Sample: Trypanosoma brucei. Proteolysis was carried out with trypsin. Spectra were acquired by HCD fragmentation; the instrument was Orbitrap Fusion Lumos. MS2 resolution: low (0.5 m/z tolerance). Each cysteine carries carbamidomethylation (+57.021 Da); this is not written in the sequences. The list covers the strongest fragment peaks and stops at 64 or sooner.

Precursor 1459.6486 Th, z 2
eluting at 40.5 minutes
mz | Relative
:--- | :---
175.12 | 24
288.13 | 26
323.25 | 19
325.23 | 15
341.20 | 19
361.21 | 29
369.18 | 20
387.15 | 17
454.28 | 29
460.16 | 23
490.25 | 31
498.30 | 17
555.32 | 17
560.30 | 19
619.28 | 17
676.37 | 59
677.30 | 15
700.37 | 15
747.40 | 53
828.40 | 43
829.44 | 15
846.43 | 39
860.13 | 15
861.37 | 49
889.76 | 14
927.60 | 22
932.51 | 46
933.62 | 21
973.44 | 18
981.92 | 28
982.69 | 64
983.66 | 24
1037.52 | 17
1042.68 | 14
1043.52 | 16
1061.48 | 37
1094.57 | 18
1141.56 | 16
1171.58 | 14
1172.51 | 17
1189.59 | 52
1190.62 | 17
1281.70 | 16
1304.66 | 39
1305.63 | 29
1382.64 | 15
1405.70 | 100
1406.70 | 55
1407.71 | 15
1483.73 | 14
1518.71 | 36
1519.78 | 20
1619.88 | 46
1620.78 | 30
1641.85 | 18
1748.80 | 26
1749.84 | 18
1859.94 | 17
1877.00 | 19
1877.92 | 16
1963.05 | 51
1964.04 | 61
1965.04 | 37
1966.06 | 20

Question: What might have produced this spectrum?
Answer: ESAVESNEPVQETITDQEANAGEEGER [99%]

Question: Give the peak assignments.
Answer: 175.12 (y1), 361.21 (y3), 490.25 (y4), 619.28 (y5), 676.37 (y6), 747.40 (y7), 861.37 (y8), 932.51 (y9), 1061.48 (y10), 1189.59 (y11), 1304.66 (y12), 1405.70 (y13), 1518.71 (y14), 1619.88 (y15), 1748.80 (y16), 1877.00 (y17), 288.13 (b3), 387.15 (b4), 846.43 (b8), 1042.68 (b10), 1043.52 (y10-H2O), 1171.58 (y11-H2O), 1172.51 (y11-NH3), 1859.94 (y17-NH3), 369.18 (b4-H2O), 498.30 (b5-H2O), 700.37 (b7-NH3), 828.40 (b8-H2O), 1281.70 (b12-H2O), 1382.64 (b13-H2O), 677.30 (y6 isotope), 933.62 (y9 isotope), 1190.62 (y11 isotope), 1305.63 (y12 isotope), 1406.70 (y13 isotope), 1519.78 (y14 isotope), 1620.78 (y15 isotope), 1749.84 (y16 isotope), 1877.92 (y17 isotope)

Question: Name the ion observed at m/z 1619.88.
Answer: At m/z 1619.88: y15, corresponding to the last 15 residues (TITDQEANAGEEGER), charge 1+.

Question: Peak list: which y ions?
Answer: y1, y3, y4, y5, y6, y7, y8, y9, y10, y11, y12, y13, y14, y15, y16 and y17.

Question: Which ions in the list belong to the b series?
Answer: b3, b4, b8 and b10.